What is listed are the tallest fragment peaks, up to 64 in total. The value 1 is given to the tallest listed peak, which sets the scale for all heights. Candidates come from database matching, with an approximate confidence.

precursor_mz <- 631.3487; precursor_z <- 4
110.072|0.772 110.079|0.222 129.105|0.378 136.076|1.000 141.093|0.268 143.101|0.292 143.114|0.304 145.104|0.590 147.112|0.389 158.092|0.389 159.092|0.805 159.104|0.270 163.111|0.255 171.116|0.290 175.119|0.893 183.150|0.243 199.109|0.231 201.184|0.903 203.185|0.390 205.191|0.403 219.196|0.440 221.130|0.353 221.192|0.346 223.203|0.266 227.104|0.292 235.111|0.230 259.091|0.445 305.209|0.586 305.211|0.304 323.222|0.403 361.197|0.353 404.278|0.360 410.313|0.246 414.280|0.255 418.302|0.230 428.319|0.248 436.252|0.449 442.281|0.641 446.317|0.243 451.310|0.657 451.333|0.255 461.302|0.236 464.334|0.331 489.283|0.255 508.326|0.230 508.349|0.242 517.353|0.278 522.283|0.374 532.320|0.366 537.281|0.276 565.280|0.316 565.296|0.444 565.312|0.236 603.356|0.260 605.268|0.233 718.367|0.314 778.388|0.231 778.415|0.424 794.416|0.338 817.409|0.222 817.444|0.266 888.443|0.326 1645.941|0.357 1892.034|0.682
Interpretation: [iTRAQ8plex]-MEVNVPDK[iTRAQ8plex]LAVLDEWR
Match probability: 0.99
Lower-ranked matches: nothing close
Elemental formula: C99[13C]14H184N28[15N]2O32S
Monoisotopic mass: 2521.3824 Da
Share of listed intensity explained: 22%
Protein: N-acylneuraminate cytidylyltransferase (CMAS, A0ABI7YXC5)
Position in protein: 343-358
Species: Felis catus
Observed mass: 2521.366 Da
Labelled peaks: {"y1-NH3": 158.092, "Imm-W": 159.092, "y1": 175.119, "whole tag": 305.211, "y2": 361.197, "b1": 436.252, "b2": 565.296, "y4": 605.268, "b4": 778.415, "y6": 817.409, "y7": 888.443, "y11": 1645.941}

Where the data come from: Material from Felis catus was analysed. Conditions of this sample: time: 7 days post-infection. Protein digestion was performed with trypsin. Recorded on TripleTOF 5600.